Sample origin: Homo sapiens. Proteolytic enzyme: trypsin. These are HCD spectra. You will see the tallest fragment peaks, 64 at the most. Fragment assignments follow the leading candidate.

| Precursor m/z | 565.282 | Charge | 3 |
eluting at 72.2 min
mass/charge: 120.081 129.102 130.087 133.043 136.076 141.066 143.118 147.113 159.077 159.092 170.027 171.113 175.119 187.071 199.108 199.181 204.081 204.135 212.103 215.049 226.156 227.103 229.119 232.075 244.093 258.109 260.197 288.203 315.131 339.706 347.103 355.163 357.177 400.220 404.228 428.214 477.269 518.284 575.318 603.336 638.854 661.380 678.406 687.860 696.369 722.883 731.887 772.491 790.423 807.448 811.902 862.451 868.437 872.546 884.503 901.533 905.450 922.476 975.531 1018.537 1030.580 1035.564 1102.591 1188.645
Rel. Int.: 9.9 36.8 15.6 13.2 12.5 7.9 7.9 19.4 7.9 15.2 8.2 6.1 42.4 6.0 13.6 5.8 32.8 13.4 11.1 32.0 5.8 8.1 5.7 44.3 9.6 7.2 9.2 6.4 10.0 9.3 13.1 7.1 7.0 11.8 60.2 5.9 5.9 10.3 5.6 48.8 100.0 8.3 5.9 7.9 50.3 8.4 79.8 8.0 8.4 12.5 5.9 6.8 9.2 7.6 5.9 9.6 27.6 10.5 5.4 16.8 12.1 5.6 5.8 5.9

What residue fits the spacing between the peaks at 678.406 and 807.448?
That is a gap of 129.042, so it matches glutamate (E) (residue mass 129.043).

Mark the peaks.
y(1) +R = 175.12; y(5) = 678.41; y(5) 2+ = 339.71; y(6) +E = 807.45; y(6) 2+ = 404.23; y(7) +D = 922.48; y(8) +L = 1035.56; y(8) 2+ = 518.28; y(10) 2+ +GL = 603.34; y(11) 2+ +A = 638.85; y(12) 2+ +D = 696.37; y(13) 2+ +A = 731.89; y(14) 2+ +C[Carbamidomethyl] = 811.90; b(2) +AC[Carbamidomethyl] = 232.08; y(5)-NH3 = 661.38; y(6)-NH3 = 790.42; y(7)-NH3 = 905.45; y(8)-NH3 = 1018.54; y(10)-NH3 = 1188.65; y(12)-NH3 2+ = 687.86; y(13)-H2O 2+ = 722.88; a(2) = 204.08; int. GL-CO = 143.12; int. AD-CO = 159.08; int. GL = 171.11; int. AD = 187.07; int. LD = 229.12; int. DAG = 244.09; int. ADA = 258.11; int. ADAG = 315.13; int. C[Carbamidomethyl]AD = 347.10; int. DAGL = 357.18; immonium F = 120.08; immonium C(cam) = 133.04

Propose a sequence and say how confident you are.
  AC[Carbamidomethyl]ADAGLLDESFLRR - almost certain, 99%

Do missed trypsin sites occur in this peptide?
Missed after R14; count 1.

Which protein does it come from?
Ubiquitin conjugation factor E4 B (UBE4B, O95155), residues 828 to 842.